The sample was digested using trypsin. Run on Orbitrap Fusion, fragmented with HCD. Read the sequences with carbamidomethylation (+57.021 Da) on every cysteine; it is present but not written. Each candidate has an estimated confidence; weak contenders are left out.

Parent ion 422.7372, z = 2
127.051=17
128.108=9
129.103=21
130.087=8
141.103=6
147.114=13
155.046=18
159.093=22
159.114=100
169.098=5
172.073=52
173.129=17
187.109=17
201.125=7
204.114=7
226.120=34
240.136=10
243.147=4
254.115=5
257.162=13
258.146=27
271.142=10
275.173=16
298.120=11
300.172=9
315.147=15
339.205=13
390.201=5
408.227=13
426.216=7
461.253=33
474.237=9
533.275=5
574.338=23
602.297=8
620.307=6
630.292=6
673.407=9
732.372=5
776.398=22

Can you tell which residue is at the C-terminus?
The residue is lysine (K).

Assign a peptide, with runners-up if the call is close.
GNVLWQK
Probability correct: 0.99

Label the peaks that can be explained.
y1-H2O (129.103); y1-NH3 (130.087); y1 (147.114); b2-NH3 (155.046); imm(W) (159.093); b2 (172.073); a3 (243.147); b3-NH3 (254.115); y2-H2O (257.162); y2-NH3 (258.146); b3 (271.142); y2 (275.173); y3 (461.253); y4 (574.338); y5 (673.407)

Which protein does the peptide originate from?
Exported protein (KsCSTR_01660, Q1PUX8, Kuenenia stuttgartiensis), residues 86 to 92.

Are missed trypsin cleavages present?
No, none.

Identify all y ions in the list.
y1, y2, y3, y4 and y5.